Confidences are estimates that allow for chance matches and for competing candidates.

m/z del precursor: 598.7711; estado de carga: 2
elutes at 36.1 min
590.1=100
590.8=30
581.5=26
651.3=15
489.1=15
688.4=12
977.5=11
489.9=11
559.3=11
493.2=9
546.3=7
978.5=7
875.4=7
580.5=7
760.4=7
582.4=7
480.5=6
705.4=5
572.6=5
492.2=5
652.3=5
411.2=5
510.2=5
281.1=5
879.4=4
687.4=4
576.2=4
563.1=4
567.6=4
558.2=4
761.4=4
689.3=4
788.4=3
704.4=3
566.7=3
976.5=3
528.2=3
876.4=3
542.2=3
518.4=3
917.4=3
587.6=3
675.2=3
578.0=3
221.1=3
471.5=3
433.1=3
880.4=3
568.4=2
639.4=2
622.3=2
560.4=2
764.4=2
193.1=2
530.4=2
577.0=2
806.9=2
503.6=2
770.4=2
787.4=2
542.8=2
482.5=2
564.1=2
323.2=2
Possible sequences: {"SMVDIGTGM[+15.9949]NR": 0.98}
Modified residues: oxidation on M9; Elemental formula: C46H81N15O18S2; Monoisotopic mass: 1195.5325 Da; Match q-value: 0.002; From protein: Pyrimidine-nucleoside phosphorylase (pdp, Q18B84); Protein's organism: Clostridioides difficile; Neutral mass: 1195.528 Da; Residues the ladder does not order: S1-M2, G6-T7, G8-R11
Marked peaks:
mz,ion
493.2,y4
651.3,y6
764.4,y7
879.4,y8
489.9,y9^2
546.3,b5
704.4,b7
528.2,b5-H2O
590.1,parent-H2O^2
652.3,y6+i

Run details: The sample material stems from Clostridioides difficile 630. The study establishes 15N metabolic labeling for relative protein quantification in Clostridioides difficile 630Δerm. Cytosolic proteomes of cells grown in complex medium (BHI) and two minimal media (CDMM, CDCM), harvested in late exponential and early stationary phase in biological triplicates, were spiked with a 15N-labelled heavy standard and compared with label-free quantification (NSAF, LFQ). Conditions of this sample: strain: 630Δerm; material: cells; extract: cytosolic protein fraction; medium: brain heart infusion (BHI) complex medium; time: late exponential phase; internal standard: 15N-labelled cells grown on 15N-CDCM. Cleavage enzyme: trypsin. These are CID spectra acquired on LTQ Orbitrap Velos. Fragment masses are of low resolution, good to about 0.5 m/z.